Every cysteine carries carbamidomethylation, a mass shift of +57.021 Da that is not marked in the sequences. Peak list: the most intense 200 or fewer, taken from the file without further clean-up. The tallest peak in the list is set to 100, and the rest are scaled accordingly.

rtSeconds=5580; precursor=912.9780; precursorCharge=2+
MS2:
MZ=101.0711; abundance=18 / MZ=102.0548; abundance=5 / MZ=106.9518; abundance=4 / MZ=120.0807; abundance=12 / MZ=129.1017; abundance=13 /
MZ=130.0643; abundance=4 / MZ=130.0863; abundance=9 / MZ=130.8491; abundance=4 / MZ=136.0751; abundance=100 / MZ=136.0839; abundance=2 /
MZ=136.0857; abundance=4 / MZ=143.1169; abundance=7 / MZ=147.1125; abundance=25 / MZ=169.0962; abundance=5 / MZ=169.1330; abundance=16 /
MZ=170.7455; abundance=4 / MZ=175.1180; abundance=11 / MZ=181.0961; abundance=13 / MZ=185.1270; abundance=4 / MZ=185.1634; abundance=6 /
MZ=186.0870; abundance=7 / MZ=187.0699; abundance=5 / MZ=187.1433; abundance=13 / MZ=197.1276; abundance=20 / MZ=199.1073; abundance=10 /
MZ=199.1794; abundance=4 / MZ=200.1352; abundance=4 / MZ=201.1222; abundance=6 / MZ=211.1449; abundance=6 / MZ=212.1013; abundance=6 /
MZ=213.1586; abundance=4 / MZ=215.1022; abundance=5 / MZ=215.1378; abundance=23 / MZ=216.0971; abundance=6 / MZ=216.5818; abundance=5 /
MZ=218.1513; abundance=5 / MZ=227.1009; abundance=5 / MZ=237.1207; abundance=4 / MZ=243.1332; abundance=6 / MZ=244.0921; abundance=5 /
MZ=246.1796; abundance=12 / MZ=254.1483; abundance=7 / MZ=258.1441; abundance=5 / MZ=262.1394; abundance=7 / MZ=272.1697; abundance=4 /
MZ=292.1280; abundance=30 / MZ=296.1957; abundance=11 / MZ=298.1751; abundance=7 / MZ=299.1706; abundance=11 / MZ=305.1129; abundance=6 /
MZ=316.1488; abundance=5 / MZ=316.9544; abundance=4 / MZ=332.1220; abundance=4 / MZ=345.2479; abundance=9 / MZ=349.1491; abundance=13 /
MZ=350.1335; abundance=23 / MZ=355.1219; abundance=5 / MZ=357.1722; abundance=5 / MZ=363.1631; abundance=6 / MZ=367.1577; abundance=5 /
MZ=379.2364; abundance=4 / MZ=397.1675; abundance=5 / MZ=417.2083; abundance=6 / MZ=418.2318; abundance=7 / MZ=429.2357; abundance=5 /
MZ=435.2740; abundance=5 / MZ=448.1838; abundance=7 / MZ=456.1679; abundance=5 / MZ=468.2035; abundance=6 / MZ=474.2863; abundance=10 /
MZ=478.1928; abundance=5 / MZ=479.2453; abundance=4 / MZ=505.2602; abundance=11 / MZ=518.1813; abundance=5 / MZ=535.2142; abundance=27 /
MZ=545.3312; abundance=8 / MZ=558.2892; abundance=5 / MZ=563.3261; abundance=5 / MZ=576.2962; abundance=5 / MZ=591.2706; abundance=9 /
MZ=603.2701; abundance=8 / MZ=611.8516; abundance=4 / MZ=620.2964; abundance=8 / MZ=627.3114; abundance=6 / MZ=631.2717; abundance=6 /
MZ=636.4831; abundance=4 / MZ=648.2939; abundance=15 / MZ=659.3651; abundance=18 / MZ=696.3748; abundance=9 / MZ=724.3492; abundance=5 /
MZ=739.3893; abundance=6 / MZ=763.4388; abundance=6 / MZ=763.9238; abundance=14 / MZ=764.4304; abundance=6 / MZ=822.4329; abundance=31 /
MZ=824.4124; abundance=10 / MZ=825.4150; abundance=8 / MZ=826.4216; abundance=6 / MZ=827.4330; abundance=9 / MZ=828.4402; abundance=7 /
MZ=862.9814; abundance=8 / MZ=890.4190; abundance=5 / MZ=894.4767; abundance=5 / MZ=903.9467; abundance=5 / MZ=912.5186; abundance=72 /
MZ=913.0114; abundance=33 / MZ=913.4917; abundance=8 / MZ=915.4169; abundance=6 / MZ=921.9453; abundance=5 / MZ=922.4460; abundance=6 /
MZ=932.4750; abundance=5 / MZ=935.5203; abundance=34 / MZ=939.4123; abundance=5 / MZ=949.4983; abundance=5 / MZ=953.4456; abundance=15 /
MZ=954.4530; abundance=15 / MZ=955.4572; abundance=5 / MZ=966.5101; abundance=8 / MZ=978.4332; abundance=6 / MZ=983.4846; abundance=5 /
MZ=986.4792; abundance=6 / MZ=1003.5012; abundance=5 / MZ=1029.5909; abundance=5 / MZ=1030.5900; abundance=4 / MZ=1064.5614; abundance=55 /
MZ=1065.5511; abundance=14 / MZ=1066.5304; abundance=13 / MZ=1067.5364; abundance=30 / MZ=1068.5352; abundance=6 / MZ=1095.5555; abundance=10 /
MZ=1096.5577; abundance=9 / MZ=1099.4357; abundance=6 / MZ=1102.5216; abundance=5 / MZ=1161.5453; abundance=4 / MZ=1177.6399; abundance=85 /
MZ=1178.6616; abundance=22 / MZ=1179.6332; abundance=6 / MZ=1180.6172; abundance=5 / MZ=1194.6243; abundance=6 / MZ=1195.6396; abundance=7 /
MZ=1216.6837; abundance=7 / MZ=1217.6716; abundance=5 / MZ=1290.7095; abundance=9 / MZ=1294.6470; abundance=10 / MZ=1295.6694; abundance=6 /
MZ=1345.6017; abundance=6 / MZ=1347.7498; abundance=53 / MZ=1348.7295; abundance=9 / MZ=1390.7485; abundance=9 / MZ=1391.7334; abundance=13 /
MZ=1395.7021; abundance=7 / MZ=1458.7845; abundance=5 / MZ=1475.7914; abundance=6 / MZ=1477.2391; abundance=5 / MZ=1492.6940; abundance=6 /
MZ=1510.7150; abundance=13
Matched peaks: y1 147.11; y2 246.18; y3 345.25; y4 474.29; y5 545.33; y6 659.37; y7 822.43; y8 935.52; y9 1064.56; y10 1177.64; y11 1290.71; y12 1347.75; y13 1475.79; b2 187.07; b3 350.13; b4 478.19; b5 535.21; b6 648.29; b8 890.42; b9 1003.50; y1-H2O 129.10; y1-NH3 130.09; y13-NH3 1458.78; b3-H2O 332.12; b5-NH3 518.18; b6-NH3 631.27; b9-NH3 986.48; precursor-H2O^2 903.95; int(QG) 186.09; int(LE-CO) 215.14; int(LE) 243.13; int(YQ) 292.13; int(QGI) 299.17; int(YQG) 349.15; int(AYQ) 363.16; immonium Q 101.07; immonium E 102.05; immonium Y 136.08
Candidate: DAYQGILELYNAEVVK (prob. 90%)
PTMs: none; Molecular formula: C83H129N19O27; Mass error: +6.0 ppm; Intensity explained: 43%; Order taken from the database: D1-A2

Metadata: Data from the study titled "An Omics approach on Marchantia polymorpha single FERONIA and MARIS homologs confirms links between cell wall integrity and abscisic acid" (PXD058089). The analysed material came from Marchantia polymorpha. Experimental condition: run type: fraction series; material: thallus with rhizoids; pooled conditions: Tak-1, Tak-2, Mpfer-1, Mpmri-1; extract: strong cation exchange fractionation; fraction: SCX fraction 6. Proteins were proteolysed with trypsin. Mass spectrometer: Q Exactive Plus. Fragmentation method: HCD.